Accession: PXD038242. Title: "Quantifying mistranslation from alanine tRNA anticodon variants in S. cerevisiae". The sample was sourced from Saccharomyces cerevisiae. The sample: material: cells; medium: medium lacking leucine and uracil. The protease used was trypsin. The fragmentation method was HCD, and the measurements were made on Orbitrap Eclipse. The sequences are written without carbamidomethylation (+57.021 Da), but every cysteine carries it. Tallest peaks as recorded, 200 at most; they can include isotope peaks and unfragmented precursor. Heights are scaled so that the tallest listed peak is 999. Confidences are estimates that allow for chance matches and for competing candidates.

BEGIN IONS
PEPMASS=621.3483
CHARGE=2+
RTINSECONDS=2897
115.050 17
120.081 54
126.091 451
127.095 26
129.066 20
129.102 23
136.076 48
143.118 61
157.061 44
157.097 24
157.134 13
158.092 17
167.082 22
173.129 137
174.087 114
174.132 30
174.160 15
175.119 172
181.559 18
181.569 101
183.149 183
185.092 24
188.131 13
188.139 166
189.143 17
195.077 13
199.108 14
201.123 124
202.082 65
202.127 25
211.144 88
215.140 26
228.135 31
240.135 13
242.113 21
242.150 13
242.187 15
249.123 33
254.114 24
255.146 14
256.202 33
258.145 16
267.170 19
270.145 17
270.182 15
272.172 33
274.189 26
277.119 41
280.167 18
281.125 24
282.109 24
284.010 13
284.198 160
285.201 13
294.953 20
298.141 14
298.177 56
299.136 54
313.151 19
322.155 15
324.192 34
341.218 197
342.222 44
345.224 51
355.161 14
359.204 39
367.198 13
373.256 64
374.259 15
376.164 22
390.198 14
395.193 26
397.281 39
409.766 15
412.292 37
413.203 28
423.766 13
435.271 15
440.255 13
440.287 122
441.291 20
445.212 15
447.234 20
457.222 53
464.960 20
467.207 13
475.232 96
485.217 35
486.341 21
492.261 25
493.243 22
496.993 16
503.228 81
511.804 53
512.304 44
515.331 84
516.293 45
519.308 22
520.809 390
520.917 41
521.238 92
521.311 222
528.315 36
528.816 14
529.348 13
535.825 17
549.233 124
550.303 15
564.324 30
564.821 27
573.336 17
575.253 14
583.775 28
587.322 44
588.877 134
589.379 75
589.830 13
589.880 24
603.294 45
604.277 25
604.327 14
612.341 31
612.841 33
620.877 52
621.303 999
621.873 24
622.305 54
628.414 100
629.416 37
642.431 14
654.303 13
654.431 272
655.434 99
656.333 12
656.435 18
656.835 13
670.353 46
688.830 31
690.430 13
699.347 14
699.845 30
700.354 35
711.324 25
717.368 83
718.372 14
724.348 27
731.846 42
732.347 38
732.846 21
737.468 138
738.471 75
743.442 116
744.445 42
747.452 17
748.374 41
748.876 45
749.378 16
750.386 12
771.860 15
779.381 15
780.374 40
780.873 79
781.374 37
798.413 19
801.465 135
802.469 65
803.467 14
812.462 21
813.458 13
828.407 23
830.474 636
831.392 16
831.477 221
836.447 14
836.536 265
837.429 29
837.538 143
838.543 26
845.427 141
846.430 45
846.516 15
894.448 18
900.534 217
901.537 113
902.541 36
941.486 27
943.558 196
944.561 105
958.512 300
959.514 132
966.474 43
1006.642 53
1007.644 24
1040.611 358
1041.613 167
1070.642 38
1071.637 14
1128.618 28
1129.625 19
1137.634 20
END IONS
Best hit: NSPLSDLK[+42.0106]K[+42.0106]R
Conf.: fairly confident, 90%
Modified residues: acetylation on K8 and acetylation on K9
Monoisotopic mass: 1240.6776 Da
Intensity explained: 33%
Bonds covered: 9 of 9
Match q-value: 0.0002
From protein: DNA-directed RNA polymerase III subunit RPC3 (RPC82, P32349)
Position in protein: 229-238
Precursor neutral mass: 1240.682 Da
Residues whose order the peaks leave open: none
Fragment matches: 126.09 [imm(K(ac)-NH3)] | 127.10 [imm(K(ac)-NH3) M+1] | 143.12 [imm(K(ac))] | 158.09 [y1-NH3] | 174.09 [a2] | 175.12 [y1] | 202.08 [b2] | 280.17 [int. SPL-H2O] | 281.13 [b3-H2O] | 282.11 [b3-NH3] | 298.18 [int. SPL] | 299.14 [b3] | 345.22 [y2] | 395.19 [b4-NH3] | 413.20 [int. PLSD] | 511.80 [y8-H2O 2+] | 512.30 [y8-H2O 2+ M+1] | 515.33 [y3] | 520.81 [y8 2+] | 521.31 [y8 2+ M+1] | 564.32 [y9 2+] | 564.82 [y9 2+ M+1] | 612.34 [precursor-H2O 2+] | 612.84 [precursor-H2O 2+ M+1] | 628.41 [y4] | 629.42 [y4 M+1] | 743.44 [y5] | 744.45 [y5 M+1] | 812.46 [y6-H2O] | 813.46 [y6-H2O M+1] | 830.47 [y6] | 831.48 [y6 M+1] | 943.56 [y7] | 944.56 [y7 M+1] | 1040.61 [y8] | 1041.61 [y8 M+1]